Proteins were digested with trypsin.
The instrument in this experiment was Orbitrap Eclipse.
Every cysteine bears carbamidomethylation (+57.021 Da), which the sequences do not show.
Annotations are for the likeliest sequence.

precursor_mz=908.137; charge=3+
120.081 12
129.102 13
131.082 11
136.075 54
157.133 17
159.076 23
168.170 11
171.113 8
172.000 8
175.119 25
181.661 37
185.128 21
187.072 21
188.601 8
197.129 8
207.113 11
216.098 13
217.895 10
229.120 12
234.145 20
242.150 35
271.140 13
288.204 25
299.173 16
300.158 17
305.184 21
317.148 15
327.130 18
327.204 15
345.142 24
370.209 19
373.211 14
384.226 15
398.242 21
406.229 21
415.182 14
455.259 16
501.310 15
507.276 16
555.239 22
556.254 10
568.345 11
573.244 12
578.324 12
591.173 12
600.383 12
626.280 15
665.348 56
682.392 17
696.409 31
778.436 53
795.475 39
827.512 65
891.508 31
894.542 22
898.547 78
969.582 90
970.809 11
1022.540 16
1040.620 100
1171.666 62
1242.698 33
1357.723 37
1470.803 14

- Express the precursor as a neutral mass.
  First m/z − 1.00728, then × 3: 2721.389 Da.

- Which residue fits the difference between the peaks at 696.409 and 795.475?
  For a gap of 99.066, the match is valine (V), with residue mass 99.068.

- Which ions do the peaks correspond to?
  y(7) (665.348), immonium Y (136.075), y(8) (778.436), b(9) (795.475), y(9) (891.508), b(8) (696.409), b(10) (894.542), y(3) (305.184), b(2) (185.128), y(4) (406.229), y(2) (234.145), a(2) (157.133), internal AGAV (299.173), y(5) (507.276), y(10) (1022.540), internal ALQA (384.226), internal GAVV (327.204), internal LSAT (373.211), y(1)-18 (129.102), internal QAA (271.140), y(6) (578.324), b(6) (568.345)

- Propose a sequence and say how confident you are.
  LALQAAGAVVAYLDDDNMLLSATTASK - high

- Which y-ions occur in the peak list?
  y2, y3, y4, y5, y6, y7, y8, y9 and y10.

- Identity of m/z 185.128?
  The peak at m/z 185.128 comes from b(2), that is, the first 2 residues (LA), charge 1+.

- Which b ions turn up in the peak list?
  b2, b6, b8, b9 and b10.

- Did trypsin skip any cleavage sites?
  No site was missed.